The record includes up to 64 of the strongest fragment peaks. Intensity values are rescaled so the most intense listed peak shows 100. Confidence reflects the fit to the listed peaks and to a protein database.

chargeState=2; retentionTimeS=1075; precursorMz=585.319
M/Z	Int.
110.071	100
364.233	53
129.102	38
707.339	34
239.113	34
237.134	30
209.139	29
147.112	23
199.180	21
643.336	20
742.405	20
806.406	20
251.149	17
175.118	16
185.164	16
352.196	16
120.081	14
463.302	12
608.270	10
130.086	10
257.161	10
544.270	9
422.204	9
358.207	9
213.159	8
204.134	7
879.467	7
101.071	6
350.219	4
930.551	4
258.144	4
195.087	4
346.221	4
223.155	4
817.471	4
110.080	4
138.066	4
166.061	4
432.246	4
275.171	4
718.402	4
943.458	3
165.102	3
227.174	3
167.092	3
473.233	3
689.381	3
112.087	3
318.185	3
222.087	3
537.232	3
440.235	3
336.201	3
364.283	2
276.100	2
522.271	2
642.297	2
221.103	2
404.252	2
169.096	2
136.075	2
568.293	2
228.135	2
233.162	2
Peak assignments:
147.112 → y1
275.171 → y2
422.204 → y3
537.232 → y4
608.270 → y5
707.339 → y6
806.406 → y7
943.458 → y8
227.174 → b2
364.233 → b3
463.302 → b4
129.102 → y1-H2O
130.086 → y1-NH3
257.161 → y2-H2O
258.144 → y2-NH3
358.207 → y3-CH4SO
473.233 → y4-CH4SO
544.270 → y5-CH4SO
643.336 → y6-CH4SO
742.405 → y7-CH4SO
879.467 → y8-CH4SO
346.221 → b3-H2O
199.180 → a2
209.139 → HV-CO internal
223.155 → LH-CO internal
237.134 → HV internal
251.149 → LH internal
276.100 → M[Oxidation]Q internal
336.201 → HVV internal
350.219 → LHV internal
101.071 → imm(Q)
110.071 → imm(H)
Suggested sequence: ILHVVADM[Oxidation]QK, almost certain, 99%
Chemical formula: C51H88N14O15S
Calculated mass: 1168.6274 Da
Intensity explained: 74%
Stretches of unproven order: none

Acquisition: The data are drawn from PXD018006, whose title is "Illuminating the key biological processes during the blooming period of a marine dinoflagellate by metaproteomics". The specimen is from Prorocentrum donghaiense. Trypsin digestion, Strata-X C18 desalting, high-pH reversed-phase fractionation into 10 fractions, each analysed twice by nano-LC-MS/MS on a Q Exactive HF, data-dependent top-30 acquisition, label-free. Sample conditions: material: cells (field phytoplankton); setting: coastal sea, dinoflagellate bloom area; extract: tryptic peptides, high-pH reversed-phase fraction. The digesting enzyme was trypsin. Fragment spectra were generated by HCD and measured on Q Exactive HF.